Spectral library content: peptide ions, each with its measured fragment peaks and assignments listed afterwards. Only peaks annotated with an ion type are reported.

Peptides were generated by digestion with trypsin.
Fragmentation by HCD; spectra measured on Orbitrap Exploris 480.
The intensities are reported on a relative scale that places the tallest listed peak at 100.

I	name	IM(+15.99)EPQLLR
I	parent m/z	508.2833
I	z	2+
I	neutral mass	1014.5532
ProductMz  rel_int %  assignment
101.071  4  imm(Q)
102.055  9  imm(E)
158.093  3  y(1)-NH3
175.119  29  y(1)
197.128  17  b(2)-CH4SO
261.127  26  b(2)
288.203  6  y(2)
313.703  9  y(5) 2+
326.171  7  b(3)-CH4SO
390.169  9  b(3)
401.287  5  y(3)
419.743  8  y(7)-CH4SO 2+
451.742  4  y(7) 2+
476.284  15  p-CH4SO 2+
529.342  5  y(4)
609.372  3  y(5)-NH3
626.398  100  y(5)
737.425  9  y(6)-H2O
755.441  77  y(6)
838.478  14  y(7)-CH4SO
902.476  23  y(7)
Posterior probability: 99%

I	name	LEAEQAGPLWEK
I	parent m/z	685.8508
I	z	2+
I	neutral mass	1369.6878
ProductMz  rel_int %  assignment
101.071  14  imm(Q)
102.055  14  imm(E)
129.102  22  y(1)-H2O
130.086  9  y(1)-NH3
147.113  26  y(1)
159.092  7  imm(W)
173.092  19  internal EA-CO
183.149  11  internal PL-CO
201.087  25  internal EA
211.144  5  internal PL
215.139  91  a(2)
230.113  9  internal EQ-CO
240.097  7  internal EQ-H2O
243.134  100  b(2)
258.109  8  internal EQ
258.145  16  y(2)-H2O
276.155  19  y(2)
314.171  35  b(3)
329.145  16  internal AEQ
400.183  6  internal AEQA
443.213  11  b(4)
455.743  10  y(8)-H2O 2+
462.235  32  y(3)
672.372  29  y(5)
729.392  72  y(6)
800.430  72  y(7)
892.444  16  b(9)-NH3
910.479  11  y(8)-H2O
911.464  34  y(8)-NH3
928.489  32  y(8)
1039.525  8  y(9)-H2O
1057.531  33  y(9)
1111.537  6  y(10)-NH3
1128.569  84  y(10)
1239.603  5  y(11)-H2O
1257.612  13  y(11)
Posterior probability: 99%

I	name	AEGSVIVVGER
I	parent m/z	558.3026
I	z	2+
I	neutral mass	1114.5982
ProductMz  rel_int %  assignment
102.055  16  imm(E)
129.102  15  internal VG-CO
145.061  3  internal GS
157.097  3  internal VG
159.077  3  internal EG-CO
173.092  67  a(2)
175.119  17  y(1)
185.165  10  internal VI-CO
187.071  3  internal EG
187.108  4  internal SV
201.087  54  b(2)
213.160  10  internal VI
226.119  13  internal GSV-H2O
244.129  8  internal GSV
258.108  18  b(3)
274.103  3  internal EGS
280.166  8  y(5) 2+
317.146  4  a(4)
327.130  16  b(4)-H2O
344.158  4  y(3)-NH3
345.140  9  b(4)
357.214  4  internal GSVI
361.183  23  y(3)
373.172  3  internal EGSV
416.214  8  a(5)
426.198  13  b(5)-H2O
443.225  4  y(4)-NH3
444.207  6  b(5)
460.251  37  y(4)
539.282  3  b(6)-H2O
549.301  4  p-H2O 2+
672.404  100  y(6)
771.473  34  y(7)
858.504  18  y(8)
897.512  5  y(9)-H2O
915.526  99  y(9)
1044.566  3  y(10)
Posterior probability: 90%